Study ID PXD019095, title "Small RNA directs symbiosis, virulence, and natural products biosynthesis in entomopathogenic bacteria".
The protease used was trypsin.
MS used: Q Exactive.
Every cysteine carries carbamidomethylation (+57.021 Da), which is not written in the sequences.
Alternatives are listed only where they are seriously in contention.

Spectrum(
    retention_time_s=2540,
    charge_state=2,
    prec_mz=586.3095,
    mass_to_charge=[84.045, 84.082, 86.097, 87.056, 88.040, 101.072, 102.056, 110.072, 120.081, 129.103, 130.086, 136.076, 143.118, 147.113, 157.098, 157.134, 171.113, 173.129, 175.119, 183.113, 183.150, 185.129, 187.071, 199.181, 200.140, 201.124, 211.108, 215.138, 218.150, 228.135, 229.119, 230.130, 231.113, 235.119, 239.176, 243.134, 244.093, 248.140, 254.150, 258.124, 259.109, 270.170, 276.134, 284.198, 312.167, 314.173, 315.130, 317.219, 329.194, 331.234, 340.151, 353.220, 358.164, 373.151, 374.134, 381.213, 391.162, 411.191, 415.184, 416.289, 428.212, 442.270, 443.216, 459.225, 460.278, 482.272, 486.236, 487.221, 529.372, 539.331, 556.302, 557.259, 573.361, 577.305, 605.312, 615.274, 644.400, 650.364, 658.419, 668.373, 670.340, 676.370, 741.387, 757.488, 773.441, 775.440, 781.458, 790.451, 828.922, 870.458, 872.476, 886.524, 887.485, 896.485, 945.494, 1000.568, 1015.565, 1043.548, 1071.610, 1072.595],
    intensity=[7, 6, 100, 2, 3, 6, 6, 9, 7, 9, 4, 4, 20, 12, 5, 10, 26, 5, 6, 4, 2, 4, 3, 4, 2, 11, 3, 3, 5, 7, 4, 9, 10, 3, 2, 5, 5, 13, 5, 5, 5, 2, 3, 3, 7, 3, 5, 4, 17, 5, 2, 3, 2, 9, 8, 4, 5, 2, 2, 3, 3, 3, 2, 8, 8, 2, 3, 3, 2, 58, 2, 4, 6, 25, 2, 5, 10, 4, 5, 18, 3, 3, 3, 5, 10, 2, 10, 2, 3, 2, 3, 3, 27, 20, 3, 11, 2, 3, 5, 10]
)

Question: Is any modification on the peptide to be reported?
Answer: No, none.

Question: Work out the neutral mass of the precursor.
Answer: (m/z − 1.00728) × 2 = 1170.604 Da.

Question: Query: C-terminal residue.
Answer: Arginine (R)

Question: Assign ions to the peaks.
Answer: 86.097 = immonium L/I, 539.331 = y5, 577.305 = p-H2O 2+, 896.485 = y8, 668.373 = y6, 329.194 = y3, 248.140 = a2, 201.124 = int. DI-CO, 781.458 = y7, 373.151 = b3-H2O, 374.134 = b3-NH3, 312.167 = y3-NH3, 120.081 = immonium F, 84.045 = immonium E-H2O, 102.056 = immonium E, 101.072 = a1, 175.119 = y1, 259.109 = b2-NH3, 258.124 = b2-H2O, 391.162 = b3, 243.134 = int. IE, 615.274 = b5-H2O, 650.364 = y6-H2O, 229.119 = int. DI, 487.221 = b4-NH3, 276.134 = b2, 215.138 = int. IE-CO, 1043.548 = y9, 486.236 = b4-H2O, 88.040 = immonium D, 340.151 = int. DIE-H2O, 270.170 = y5 2+, 358.164 = int. DIE

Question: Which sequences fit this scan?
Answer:
1. QFDIEPLPGR - 0.99
Further peaks fit a co-eluting peptide: VAINEAIELAK (2+), giving 147.113 = y1, 171.113 = b2, 218.150 = y2, 284.198 = b3, 331.234 = y3, 460.278 = y4, 573.361 = y5, 644.400 = y6, 773.441 = y7, 887.485 = y8, 1000.568 = y9, 1071.610 = y10